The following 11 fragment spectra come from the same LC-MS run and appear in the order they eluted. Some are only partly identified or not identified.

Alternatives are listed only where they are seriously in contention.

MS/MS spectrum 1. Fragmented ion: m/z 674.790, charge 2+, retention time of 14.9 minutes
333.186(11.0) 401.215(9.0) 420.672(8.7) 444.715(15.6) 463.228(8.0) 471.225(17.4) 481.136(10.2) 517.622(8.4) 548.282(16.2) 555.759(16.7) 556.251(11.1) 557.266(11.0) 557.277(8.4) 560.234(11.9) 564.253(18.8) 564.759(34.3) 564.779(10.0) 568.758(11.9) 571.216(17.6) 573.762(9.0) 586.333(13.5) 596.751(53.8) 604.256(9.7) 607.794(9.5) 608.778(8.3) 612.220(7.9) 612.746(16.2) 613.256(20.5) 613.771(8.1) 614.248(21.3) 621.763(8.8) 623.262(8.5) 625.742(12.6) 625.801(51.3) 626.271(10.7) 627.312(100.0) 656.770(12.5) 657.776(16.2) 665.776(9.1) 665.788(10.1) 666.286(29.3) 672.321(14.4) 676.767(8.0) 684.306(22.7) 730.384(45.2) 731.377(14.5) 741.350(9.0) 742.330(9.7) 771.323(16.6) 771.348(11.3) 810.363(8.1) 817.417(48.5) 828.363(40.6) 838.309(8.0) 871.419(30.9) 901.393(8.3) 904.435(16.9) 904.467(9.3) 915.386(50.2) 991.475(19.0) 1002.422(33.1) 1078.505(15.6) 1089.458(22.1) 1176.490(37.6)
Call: ATSSSSGSLS[Phospho]ATGR (confidence 0.85); alternatively ATSSSSGSLSAT[Phospho]GR (confidence 0.10)
Localization is not certain.
Chemical formula: C48H86N17O26P | Matched intensity: 43%
Interpreted peaks (top candidate):
mz,ion
333.186,y(3)
560.234,b(7)-H2O
571.216,y(5)
586.333,y(6)-H3PO4
625.801,parent-H3PO4++
665.788,parent-H2O++
666.286,parent-NH3++
684.306,y(6)
730.384,y(8)-H3PO4
771.348,y(7)
810.363,y(8)-H2O
817.417,y(9)-H3PO4
828.363,y(8)
904.435,y(10)-H3PO4
915.386,y(9)
991.475,y(11)-H3PO4
1002.422,y(10)
1078.505,y(12)-H3PO4
1089.458,y(11)
1176.490,y(12)

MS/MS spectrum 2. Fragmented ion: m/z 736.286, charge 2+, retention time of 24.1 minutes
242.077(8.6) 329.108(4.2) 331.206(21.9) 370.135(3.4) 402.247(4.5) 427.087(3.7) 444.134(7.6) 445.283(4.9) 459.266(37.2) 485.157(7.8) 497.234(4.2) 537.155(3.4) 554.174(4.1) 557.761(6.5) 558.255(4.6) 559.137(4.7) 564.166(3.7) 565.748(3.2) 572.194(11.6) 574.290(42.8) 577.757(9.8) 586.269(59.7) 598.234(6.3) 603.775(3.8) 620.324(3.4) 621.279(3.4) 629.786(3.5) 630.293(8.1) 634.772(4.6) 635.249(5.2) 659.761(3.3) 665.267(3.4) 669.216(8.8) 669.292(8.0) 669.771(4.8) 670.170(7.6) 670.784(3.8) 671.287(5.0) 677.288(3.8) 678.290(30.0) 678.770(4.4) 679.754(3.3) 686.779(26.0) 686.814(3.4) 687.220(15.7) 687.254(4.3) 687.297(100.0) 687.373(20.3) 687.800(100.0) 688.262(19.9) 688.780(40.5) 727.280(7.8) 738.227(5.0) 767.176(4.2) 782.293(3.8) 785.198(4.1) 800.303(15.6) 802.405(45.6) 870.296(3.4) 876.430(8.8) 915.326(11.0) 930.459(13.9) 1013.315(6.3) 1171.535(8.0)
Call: DSGS[Phospho]DQDLDGAGVR (confidence 0.99)
Chemical formula: C53H87N18O29P | Matched intensity: 69%
Interpreted peaks:
mz,ion
242.077,b(3)-H2O
329.108,b(4)-H3PO4
331.206,y(3)
402.247,y(4)
427.087,b(4)
444.134,b(5)-H3PO4
459.266,y(5)
557.761,y(11)-H3PO4++
572.194,b(6)-H3PO4
574.290,y(6)
586.269,y(12)-H3PO4++
598.234,y(11)-NH3++
629.786,y(13)-H3PO4++
635.249,y(12)++
669.771,y(13)-H2O++
670.170,b(6)
678.770,y(13)++
687.220,b(7)-H3PO4
687.297,parent-H3PO4++
687.373,y(7)
687.800,parent-H3PO4++ iso1
727.280,parent-H2O++
767.176,b(7)-H2O
785.198,b(7)
800.303,b(8)-H3PO4
802.405,y(8)
915.326,b(9)-H3PO4
930.459,y(9)
1013.315,b(9)
1171.535,y(12)-H3PO4

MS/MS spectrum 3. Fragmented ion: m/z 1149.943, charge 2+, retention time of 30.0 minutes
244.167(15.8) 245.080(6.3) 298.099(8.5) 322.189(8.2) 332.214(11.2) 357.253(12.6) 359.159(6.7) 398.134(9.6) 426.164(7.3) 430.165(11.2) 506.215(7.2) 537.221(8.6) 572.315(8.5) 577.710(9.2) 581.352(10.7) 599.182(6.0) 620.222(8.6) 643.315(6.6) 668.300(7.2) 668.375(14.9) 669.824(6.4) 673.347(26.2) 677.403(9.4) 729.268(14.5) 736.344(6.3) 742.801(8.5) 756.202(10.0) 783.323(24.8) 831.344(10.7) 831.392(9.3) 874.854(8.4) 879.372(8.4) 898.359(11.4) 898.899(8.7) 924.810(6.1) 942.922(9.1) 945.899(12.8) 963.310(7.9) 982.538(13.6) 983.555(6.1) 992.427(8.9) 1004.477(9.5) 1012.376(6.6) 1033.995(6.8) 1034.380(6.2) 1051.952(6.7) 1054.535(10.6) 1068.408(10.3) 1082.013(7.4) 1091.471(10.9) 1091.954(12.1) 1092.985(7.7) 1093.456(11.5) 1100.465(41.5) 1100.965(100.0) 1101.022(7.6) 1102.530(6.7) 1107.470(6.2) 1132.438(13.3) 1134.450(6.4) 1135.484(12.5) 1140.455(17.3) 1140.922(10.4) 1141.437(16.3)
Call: YFDNKDDDS[Phospho]DTETSNDLPK (confidence 0.90); alternatively YFDNKDDDSDT[Phospho]ETSNDLPK (confidence 0.05)
Localization is not certain.
Chemical formula: C92H136N23O44P | Matched intensity: 37%
Interpreted peaks (top candidate):
mz,ion
244.167,y(2)
357.253,y(3)
426.164,b(3)
668.300,b(5)
673.347,y(6)
783.323,b(6)
831.344,y(15)-H3PO4++
898.359,b(7)
945.899,y(17)-H3PO4++
963.310,b(16)-NH3++
1004.477,y(9)
1068.408,y(18)++
1100.965,parent-H3PO4++
1140.922,parent-H2O++
1141.437,parent-NH3++

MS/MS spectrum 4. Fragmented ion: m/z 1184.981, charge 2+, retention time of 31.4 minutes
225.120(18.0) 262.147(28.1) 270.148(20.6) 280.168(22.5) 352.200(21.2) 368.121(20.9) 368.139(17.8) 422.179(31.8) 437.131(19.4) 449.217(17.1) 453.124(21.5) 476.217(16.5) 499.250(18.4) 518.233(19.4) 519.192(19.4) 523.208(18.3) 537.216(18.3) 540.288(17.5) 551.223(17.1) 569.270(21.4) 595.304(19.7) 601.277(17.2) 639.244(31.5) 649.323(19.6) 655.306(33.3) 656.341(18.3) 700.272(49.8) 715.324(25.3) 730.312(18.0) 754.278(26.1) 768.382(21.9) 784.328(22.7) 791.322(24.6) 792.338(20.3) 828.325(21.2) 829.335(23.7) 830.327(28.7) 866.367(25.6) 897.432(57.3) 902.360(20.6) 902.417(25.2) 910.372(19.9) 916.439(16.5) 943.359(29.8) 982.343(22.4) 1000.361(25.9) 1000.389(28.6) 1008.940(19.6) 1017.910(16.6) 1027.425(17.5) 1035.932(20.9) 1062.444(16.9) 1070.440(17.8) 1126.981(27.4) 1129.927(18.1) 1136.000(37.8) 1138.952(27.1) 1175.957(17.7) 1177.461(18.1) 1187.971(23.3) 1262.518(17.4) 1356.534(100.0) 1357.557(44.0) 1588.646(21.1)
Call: LSS[Phospho]LSSQTEPTSAGDQYDC[Carbamidomethyl]SR (confidence 0.40); alternatively LSSLSS[Phospho]QTEPTSAGDQYDC[Carbamidomethyl]SR (confidence 0.20); alternatively LSSLS[Phospho]SQTEPTSAGDQYDC[Carbamidomethyl]SR (confidence 0.20); alternatively LS[Phospho]SLSSQTEPTSAGDQYDC[Carbamidomethyl]SR (confidence 0.10)
Localization is not certain.
Interpreted peaks (top candidate):
mz,ion
262.147,y(2)
270.148,b(3)-H3PO4
368.121,b(3)
422.179,y(3)
519.192,y(4)-H2O
537.216,y(4)
700.272,y(5)
828.325,y(6)
866.367,b(8)-H2O
943.359,y(7)
1000.389,y(8)
1035.932,y(19)-H3PO4++
1136.000,parent-H3PO4++
1175.957,parent-H2O++
1356.534,y(12)

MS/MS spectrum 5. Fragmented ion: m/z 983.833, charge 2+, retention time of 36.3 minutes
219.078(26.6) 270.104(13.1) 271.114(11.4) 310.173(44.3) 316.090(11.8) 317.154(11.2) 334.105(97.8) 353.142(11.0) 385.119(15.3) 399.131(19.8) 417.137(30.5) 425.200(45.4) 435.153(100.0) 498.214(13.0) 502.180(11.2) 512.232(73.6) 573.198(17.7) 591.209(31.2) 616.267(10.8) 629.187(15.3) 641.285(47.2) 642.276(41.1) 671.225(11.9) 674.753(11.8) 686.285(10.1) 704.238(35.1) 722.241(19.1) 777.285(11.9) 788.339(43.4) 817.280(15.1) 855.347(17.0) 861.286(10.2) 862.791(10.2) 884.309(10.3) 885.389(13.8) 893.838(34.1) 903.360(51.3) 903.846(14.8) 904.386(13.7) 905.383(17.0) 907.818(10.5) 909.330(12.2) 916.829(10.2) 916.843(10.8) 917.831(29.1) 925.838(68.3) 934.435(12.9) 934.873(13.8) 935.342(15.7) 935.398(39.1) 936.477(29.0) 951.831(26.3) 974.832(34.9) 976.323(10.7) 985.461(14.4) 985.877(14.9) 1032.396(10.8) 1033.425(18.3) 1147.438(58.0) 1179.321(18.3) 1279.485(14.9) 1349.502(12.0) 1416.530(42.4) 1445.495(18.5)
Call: M[Oxidation]ADTSS[Phospho]MDEDFESDYK (confidence 0.55); alternatively M[Oxidation]ADTS[Phospho]SMDEDFESDYK (confidence 0.40)
Localization is not certain.
Interpreted peaks (top candidate):
mz,ion
219.078,b(2)
310.173,y(2)
316.090,b(3)-H2O
334.105,b(3)
417.137,b(4)-H2O
425.200,y(3)
435.153,b(4)
512.232,y(4)
591.209,b(6)-H3PO4
641.285,y(5)
722.241,b(7)-H3PO4
788.339,y(6)
817.280,y(13)++
903.360,y(7)
951.831,parent-CH4SO++
974.832,parent-H2O++
1032.396,y(8)
1147.438,y(9)
1179.321,b(10)
1445.495,y(11)

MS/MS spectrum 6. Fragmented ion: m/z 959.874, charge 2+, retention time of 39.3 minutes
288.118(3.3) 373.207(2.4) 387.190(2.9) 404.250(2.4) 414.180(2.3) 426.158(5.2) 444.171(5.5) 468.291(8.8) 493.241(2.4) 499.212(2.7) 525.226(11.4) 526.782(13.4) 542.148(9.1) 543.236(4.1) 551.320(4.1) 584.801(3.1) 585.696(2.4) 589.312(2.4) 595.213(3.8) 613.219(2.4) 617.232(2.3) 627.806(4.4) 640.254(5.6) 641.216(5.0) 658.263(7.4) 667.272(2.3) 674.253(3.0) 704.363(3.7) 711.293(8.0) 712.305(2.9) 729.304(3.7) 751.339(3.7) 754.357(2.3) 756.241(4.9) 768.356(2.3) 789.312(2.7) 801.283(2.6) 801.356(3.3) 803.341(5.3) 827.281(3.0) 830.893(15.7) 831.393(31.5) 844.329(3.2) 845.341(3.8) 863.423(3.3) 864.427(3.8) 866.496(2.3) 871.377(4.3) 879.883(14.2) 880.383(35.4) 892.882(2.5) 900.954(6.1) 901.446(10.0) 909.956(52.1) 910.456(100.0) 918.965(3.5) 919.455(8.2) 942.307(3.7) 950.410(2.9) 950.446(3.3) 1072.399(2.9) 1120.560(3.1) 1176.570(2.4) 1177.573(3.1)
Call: TS[Phospho]ASDVDADNNC[Carbamidomethyl]LGTEVA (confidence 0.45); alternatively TSAS[Phospho]DVDADNNC[Carbamidomethyl]LGTEVA (confidence 0.35); alternatively T[Phospho]SASDVDADNNC[Carbamidomethyl]LGTEVA (confidence 0.05)
Localization is not certain.
Interpreted peaks (top candidate):
mz,ion
444.171,b(5)-H3PO4
542.148,b(5)
543.236,b(6)-H3PO4
589.312,y(6)
613.219,a(6)
641.216,b(6)
658.263,b(7)-H3PO4
729.304,b(8)-H3PO4
756.241,b(7)
827.281,b(8)
844.329,b(9)-H3PO4
942.307,b(9)

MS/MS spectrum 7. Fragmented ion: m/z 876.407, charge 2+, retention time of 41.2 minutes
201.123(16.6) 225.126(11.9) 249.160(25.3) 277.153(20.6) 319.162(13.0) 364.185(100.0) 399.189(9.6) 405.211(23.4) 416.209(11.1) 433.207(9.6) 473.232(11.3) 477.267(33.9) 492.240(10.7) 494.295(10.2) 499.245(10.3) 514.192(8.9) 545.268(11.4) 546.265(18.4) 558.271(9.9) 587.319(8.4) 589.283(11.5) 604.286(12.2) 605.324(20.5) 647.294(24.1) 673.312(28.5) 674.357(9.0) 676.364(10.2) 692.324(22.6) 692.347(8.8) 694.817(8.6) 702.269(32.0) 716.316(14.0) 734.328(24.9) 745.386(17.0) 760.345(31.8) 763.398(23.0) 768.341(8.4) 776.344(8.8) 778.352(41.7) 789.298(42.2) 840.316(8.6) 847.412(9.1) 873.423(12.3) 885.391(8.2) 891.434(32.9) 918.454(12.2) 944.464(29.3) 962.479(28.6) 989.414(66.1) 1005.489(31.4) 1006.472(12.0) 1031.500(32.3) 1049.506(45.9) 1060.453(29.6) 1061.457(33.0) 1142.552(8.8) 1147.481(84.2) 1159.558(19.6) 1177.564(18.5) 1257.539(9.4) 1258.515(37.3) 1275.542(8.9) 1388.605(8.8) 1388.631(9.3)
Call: TVYLQSALSSSTS[Phospho]AEK (confidence 0.98)
Chemical formula: C71H119N18O31P | Matched intensity: 66%
Interpreted peaks:
mz,ion
201.123,b(2)
249.160,internal-YL-CO
277.153,internal-YL
364.185,b(3)
405.211,internal-YLQ
416.209,y(4)-H3PO4
477.267,b(4)
492.240,internal-YLQS
514.192,y(4)
587.319,b(5)-H2O
589.283,y(12)-H3PO4++
604.286,y(6)-H3PO4
605.324,b(5)
674.357,b(6)-H2O
694.817,y(13)++
702.269,y(6)
745.386,b(7)-H2O
763.398,b(7)
776.344,y(14)++
778.352,y(8)-H3PO4
789.298,y(7)
891.434,y(9)-H3PO4
962.479,y(10)-H3PO4
989.414,y(9)
1049.506,y(11)-H3PO4
1060.453,y(10)
1061.457,y(10) iso1
1147.481,y(11)
1177.564,y(12)-H3PO4
1257.539,y(12)-H2O
1258.515,y(12)-NH3
1275.542,y(12)
1388.605,b(13)-NH3
1388.631,y(13)

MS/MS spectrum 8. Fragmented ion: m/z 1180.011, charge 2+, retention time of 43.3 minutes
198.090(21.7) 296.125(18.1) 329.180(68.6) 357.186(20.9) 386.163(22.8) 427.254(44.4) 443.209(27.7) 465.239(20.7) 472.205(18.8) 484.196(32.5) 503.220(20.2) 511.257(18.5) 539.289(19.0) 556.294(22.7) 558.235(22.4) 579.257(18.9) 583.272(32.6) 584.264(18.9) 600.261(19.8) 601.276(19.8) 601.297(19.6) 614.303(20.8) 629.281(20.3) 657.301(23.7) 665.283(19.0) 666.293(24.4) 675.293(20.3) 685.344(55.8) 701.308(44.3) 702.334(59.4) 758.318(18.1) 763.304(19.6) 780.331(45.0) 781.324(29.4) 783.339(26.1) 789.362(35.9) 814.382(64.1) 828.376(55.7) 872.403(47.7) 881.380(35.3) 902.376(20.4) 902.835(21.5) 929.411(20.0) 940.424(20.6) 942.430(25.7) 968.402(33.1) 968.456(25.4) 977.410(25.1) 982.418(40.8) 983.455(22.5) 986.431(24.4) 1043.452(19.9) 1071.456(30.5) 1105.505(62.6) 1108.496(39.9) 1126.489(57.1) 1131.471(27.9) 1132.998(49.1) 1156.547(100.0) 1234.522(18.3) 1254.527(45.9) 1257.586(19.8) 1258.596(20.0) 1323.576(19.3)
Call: ETVDGVTSTNTPSTGEQEVS[Phospho]AGL (confidence 0.90)
Chemical formula: C92H152N25O45P | Matched intensity: 38%
Interpreted peaks:
mz,ion
329.180,y(4)-H3PO4
472.205,internal-PSTGE
484.196,b(5)-H2O
583.272,b(6)-H2O
600.261,internal-PSTGEQ
601.276,b(6)
685.344,y(7)-H3PO4
702.334,b(7)
783.339,y(7)
789.362,b(8)
814.382,y(8)-H3PO4
872.403,b(9)-H2O
986.431,b(10)-H2O
1105.505,b(11)
1156.547,y(12)-H3PO4
1254.527,y(12)
1257.586,y(13)-H3PO4
1258.596,y(13)-H3PO4 iso1

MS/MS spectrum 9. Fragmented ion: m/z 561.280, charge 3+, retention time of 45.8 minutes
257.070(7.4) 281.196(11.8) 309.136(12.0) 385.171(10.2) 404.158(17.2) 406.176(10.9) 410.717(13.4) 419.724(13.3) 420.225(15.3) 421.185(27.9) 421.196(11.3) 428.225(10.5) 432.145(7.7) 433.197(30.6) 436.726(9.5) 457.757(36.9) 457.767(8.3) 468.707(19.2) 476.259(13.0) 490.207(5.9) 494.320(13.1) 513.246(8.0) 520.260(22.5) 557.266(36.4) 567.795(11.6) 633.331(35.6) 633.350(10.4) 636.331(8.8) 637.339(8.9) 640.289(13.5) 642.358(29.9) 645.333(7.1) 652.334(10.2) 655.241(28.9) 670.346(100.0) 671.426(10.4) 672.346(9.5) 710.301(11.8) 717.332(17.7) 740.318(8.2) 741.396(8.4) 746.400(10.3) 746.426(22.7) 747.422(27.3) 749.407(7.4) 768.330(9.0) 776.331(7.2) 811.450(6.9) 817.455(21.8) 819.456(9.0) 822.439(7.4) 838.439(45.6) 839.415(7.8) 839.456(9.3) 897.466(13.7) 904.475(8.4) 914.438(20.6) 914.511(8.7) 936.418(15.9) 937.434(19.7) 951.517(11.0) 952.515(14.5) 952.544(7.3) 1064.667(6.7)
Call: TS[Phospho]RTEIPALLVNC[Carbamidomethyl]K (confidence 0.50); alternatively T[Phospho]SRTEIPALLVNC[Carbamidomethyl]K (confidence 0.25); alternatively TSRT[Phospho]EIPALLVNC[Carbamidomethyl]K (confidence 0.25)
Localization is not certain.
Interpreted peaks (top candidate):
mz,ion
404.158,y(3)-NH3
419.724,b(8)-H3PO4++
421.185,y(3)
428.225,b(4)-H3PO4
433.197,b(7)++
457.757,y(8)++
468.707,b(8)++
476.259,b(9)-H3PO4++
520.260,y(4)
557.266,b(5)-H3PO4
633.331,y(5)
655.241,b(5)
670.346,b(6)-H3PO4
746.426,y(6)
768.330,b(6)
817.455,y(7)
838.439,b(8)-H3PO4
914.511,y(8)
936.418,b(8)
951.517,b(9)-H3PO4

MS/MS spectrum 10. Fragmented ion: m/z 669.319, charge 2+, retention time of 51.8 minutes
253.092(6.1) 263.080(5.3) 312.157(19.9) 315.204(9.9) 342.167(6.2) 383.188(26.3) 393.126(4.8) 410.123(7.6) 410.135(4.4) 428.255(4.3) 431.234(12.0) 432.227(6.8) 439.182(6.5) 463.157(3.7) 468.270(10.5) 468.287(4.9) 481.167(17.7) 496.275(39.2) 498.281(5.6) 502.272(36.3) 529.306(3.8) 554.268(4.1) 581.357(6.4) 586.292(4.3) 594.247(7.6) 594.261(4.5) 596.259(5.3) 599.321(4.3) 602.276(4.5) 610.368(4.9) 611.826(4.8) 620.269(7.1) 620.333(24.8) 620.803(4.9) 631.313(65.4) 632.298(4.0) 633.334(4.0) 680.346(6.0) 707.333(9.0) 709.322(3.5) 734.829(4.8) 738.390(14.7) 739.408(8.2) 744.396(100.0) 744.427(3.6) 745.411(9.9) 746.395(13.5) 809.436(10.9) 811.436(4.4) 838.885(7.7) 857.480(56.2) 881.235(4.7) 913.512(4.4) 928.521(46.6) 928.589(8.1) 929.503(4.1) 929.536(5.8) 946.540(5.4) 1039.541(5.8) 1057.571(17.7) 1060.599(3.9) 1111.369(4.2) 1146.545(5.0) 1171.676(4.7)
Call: S[Phospho]IEALLEAGQAR (confidence 0.99)
Chemical formula: C53H93N16O22P | Matched intensity: 64%
Interpreted peaks:
mz,ion
253.092,a(2)
263.080,b(2)-H2O
312.157,b(3)-H3PO4
383.188,b(4)-H3PO4
410.135,b(3)
431.234,y(4)
463.157,b(4)-H2O
481.167,b(4)
496.275,b(5)-H3PO4
502.272,y(5)
594.247,b(5)
620.333,parent-H3PO4++
631.313,y(6)
707.333,b(6)
744.396,y(7)
809.436,b(8)-H3PO4
857.480,y(8)
928.521,y(9)
1039.541,y(10)-H2O

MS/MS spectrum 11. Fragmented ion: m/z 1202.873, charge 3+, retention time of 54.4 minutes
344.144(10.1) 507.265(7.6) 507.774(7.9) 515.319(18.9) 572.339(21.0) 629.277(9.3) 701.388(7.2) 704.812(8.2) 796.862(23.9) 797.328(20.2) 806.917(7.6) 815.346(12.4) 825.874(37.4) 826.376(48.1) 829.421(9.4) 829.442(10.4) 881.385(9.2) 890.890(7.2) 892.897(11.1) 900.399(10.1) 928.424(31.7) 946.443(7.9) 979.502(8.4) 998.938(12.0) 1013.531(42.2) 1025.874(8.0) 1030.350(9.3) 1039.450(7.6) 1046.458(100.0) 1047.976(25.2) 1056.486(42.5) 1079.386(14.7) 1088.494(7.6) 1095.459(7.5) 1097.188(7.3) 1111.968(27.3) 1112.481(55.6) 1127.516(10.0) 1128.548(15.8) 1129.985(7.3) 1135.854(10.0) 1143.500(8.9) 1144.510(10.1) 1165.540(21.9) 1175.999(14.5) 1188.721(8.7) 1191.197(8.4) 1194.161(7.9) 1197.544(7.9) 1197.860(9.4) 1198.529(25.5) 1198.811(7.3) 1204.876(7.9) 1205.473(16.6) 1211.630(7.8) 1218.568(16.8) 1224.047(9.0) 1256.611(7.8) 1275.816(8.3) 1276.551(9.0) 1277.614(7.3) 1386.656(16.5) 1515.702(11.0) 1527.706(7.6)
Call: EVDPSTGELQSLQMPESEGPSS[Phospho]LDPSQEGPTGLK (confidence 0.60); alternatively EVDPSTGELQSLQMPESEGPS[Phospho]SLDPSQEGPTGLK (confidence 0.35)
Localization is not certain.
Interpreted peaks (top candidate):
mz,ion
344.144,b(3)
507.265,y(10)++
515.319,y(5)
572.339,y(6)
629.277,b(6)
701.388,y(7)
704.812,y(13)++
796.862,y(15)++
797.328,b(8)-H2O
815.346,b(8)
829.442,y(8)
881.385,y(17)-NH3++
928.424,b(9)
1013.531,y(10)
1039.450,b(10)-NH3
1046.458,y(20)++
1056.486,b(10)
1088.494,y(31)+++
1111.968,y(21)++
1128.548,y(11)
1143.500,b(11)
1144.510,b(11) iso1
1175.999,y(22)++
1224.047,y(23)-NH3++
1256.611,b(12)
1515.702,b(14)

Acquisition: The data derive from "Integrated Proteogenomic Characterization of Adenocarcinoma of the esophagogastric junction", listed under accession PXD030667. The material is from Homo sapiens. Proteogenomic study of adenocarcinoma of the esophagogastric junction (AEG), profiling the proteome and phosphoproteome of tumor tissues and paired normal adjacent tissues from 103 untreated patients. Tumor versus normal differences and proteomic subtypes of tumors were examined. The protease used was trypsin. The instrument was autoflex.